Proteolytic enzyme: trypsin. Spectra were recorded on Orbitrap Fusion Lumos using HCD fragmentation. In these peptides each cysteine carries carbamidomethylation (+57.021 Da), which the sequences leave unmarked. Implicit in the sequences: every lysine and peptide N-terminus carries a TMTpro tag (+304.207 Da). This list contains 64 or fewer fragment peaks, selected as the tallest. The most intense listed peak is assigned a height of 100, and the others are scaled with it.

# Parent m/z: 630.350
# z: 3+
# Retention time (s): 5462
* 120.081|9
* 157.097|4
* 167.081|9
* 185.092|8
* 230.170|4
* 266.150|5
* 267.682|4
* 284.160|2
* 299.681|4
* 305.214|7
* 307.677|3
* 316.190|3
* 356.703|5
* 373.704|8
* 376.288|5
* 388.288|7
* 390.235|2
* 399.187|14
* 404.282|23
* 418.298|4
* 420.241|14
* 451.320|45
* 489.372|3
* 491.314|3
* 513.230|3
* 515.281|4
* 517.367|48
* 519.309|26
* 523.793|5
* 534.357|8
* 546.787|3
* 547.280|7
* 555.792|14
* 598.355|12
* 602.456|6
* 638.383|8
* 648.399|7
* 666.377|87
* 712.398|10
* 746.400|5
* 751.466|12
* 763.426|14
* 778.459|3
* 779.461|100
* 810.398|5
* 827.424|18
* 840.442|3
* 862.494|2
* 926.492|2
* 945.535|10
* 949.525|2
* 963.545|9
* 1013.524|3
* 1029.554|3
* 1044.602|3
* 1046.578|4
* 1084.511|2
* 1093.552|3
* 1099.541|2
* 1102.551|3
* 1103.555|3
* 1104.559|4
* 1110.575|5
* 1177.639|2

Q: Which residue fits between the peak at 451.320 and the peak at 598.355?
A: A residue mass of 147.035, that of methionine (M) with oxidation, matches the observed gap of 147.035.

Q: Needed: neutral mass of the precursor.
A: Mass (neutral) 1888.028 Da, computed as (m/z − 1.00728) × 3.

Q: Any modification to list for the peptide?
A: Yes, as follows: oxidation on M10.

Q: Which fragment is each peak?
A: 451.32 y1 | 598.36 y2 | 299.68 y2^2 | 712.40 y3 | 356.70 y3^2 | 827.42 y4 | 926.49 y5 | 1013.52 y6 | 1110.58 y7 | 555.79 y7^2 | 420.24 b1 | 519.31 b2 | 666.38 b3 | 779.46 b4 | 963.55 b6 | 1177.64 b8 | 534.36 y2-64 | 267.68 y2-64^2 | 648.40 y3-64 | 763.43 y4-64 | 810.40 y4-17 | 862.49 y5-64 | 949.53 y6-64 | 1046.58 y7-64 | 1093.55 y7-17 | 523.79 y7-64^2 | 546.79 y7-18^2 | 547.28 y7-17^2 | 945.54 b6-18 | 1044.60 b7-18 | 491.31 a2 | 638.38 a3 | 751.47 a4 | 157.10 internal PS-28 | 167.08 internal PS-18 | 185.09 internal PS | 266.15 internal PSV-18 | 284.16 internal PSV | 399.19 internal PSVD | 513.23 internal PSVDN | 120.08 imm(F) | 305.21 cleaved tag

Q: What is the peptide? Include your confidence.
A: DVFLPSVDNM(+15.99)K (confidence 0.99)

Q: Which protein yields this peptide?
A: VIP36-like protein (LMAN2L, Q9H0V9), residues 288 to 298.

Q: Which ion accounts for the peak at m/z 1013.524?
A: m/z 1013.524 represents y6, namely the last 6 residues (SVDNMK), charge 1+.

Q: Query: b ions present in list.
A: b1, b2, b3, b4, b6 and b8.